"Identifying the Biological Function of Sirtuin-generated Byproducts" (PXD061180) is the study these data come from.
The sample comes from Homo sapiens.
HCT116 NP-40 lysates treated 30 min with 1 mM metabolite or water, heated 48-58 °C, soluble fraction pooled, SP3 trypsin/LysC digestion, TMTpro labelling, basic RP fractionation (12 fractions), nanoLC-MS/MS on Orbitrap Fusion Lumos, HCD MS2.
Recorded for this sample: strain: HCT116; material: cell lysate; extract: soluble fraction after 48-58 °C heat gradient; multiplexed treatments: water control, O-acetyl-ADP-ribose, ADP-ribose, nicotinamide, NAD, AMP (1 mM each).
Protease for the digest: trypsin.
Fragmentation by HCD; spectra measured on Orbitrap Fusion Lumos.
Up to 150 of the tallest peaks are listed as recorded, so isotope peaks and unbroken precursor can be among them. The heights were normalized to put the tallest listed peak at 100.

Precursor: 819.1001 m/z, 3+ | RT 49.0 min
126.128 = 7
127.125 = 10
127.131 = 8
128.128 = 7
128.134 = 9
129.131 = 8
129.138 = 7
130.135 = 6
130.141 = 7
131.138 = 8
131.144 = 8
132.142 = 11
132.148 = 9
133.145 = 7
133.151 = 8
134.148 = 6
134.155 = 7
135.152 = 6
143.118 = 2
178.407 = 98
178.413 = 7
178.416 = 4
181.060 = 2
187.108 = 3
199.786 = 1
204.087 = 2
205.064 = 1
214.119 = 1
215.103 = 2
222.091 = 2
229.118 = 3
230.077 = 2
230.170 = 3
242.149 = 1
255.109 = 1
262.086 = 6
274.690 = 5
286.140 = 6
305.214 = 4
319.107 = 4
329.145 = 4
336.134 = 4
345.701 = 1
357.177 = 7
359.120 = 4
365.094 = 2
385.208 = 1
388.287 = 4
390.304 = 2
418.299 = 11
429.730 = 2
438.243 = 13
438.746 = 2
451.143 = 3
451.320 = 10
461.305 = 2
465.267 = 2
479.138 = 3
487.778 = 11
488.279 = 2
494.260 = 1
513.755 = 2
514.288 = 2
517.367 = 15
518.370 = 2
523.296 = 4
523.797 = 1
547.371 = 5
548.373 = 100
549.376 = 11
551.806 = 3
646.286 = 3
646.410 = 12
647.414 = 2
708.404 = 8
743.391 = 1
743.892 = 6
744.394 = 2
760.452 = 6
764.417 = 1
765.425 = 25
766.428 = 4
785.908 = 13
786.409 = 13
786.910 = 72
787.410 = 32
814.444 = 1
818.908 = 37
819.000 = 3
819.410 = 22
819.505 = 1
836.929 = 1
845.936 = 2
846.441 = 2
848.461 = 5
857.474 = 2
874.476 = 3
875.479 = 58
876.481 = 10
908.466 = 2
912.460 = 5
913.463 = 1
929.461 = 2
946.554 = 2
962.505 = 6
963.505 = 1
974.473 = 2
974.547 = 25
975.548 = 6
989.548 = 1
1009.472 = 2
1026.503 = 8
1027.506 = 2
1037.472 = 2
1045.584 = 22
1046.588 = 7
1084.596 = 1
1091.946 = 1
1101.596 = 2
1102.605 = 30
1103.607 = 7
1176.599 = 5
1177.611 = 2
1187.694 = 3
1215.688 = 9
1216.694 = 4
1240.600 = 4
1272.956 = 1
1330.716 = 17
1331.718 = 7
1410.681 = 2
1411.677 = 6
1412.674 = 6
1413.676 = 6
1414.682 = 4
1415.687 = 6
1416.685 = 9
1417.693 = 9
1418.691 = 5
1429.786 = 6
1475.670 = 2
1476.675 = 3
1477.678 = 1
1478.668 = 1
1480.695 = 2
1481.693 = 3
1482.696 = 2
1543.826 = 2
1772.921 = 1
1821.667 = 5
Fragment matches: 451.320 = y1 +K(tmtpro); 548.373 = y2 +P; 274.690 = y2(2+); 708.404 = y3 +C(cam); 765.425 = y4 +G; 912.460 = y5 +M(ox); 1026.503 = y6 +N; 513.755 = y6(2+); 1240.600 = y8 +DV; 418.299 = b1 +(tmtpro)-L; 517.367 = b2 +V; 646.410 = b3 +E; 760.452 = b4 +N; 875.479 = b5 +D; 974.547 = b6 +V; 1045.584 = b7 +A; 1102.605 = b8 +G; 1215.688 = b9 +I; 1330.716 = b10 +D; 1429.786 = b11 +V; 1543.826 = b12 +N; 848.461 = y5-CH4SO; 962.505 = y6-CH4SO; 1009.472 = y6-NH3; 1176.599 = y8-CH4SO; 857.474 = b5-H2O; 1084.596 = b8-H2O; 390.304 = a1; 946.554 = a6; 1187.694 = a9; 187.108 = internal-DV-CO; 205.064 = internal-M(ox)G; 214.119 = internal-VN; 215.103 = internal-DV; 229.118 = internal-VE; 230.077 = internal-ND; 242.149 = internal-AGI; 262.086 = internal-NM(ox); 286.140 = internal-DVA; 319.107 = internal-NM(ox)G; 329.145 = internal-NDV; 357.177 = internal-AGID; 359.120 = internal-END; 365.094 = internal-M(ox)GC(cam); 385.208 = internal-GIDV; 479.138 = internal-NM(ox)GC(cam); 305.214 = tag ion; 126.128 = reporter ion; 127.125 = reporter ion; 127.131 = reporter ion; 128.128 = reporter ion; 128.134 = reporter ion; 129.131 = reporter ion; 129.138 = reporter ion; 130.135 = reporter ion; 130.141 = reporter ion; 131.138 = reporter ion; 131.144 = reporter ion; 132.142 = reporter ion; 132.148 = reporter ion; 133.145 = reporter ion; 133.151 = reporter ion; 134.148 = reporter ion; 134.155 = reporter ion; 135.152 = reporter ion; 518.370 = b2 M+1; 549.376 = y2 M+1; 647.414 = b3 M+1; 766.428 = y4 M+1; 876.481 = b5 M+1; 913.463 = y5 M+1; 963.505 = y6-CH4SO M+1; 975.548 = b6 M+1; 1027.506 = y6 M+1; 1046.588 = b7 M+1; 1103.607 = b8 M+1; 1177.611 = y8-CH4SO M+1; 1216.694 = b9 M+1; 1331.718 = b10 M+1
Match: (tmtpro)-LVENDVAGIDVNM(ox)GC(cam)PK(tmtpro) (0.99)
Chemical formula: C92[13C]14H177N23[15N]4O34S2 | Error: +1.7 ppm | Explained intensity: 58% | Bond coverage: 16 of 16 | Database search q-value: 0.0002 | Taxon: Homo sapiens | Precursor neutral mass: 2454.278 Da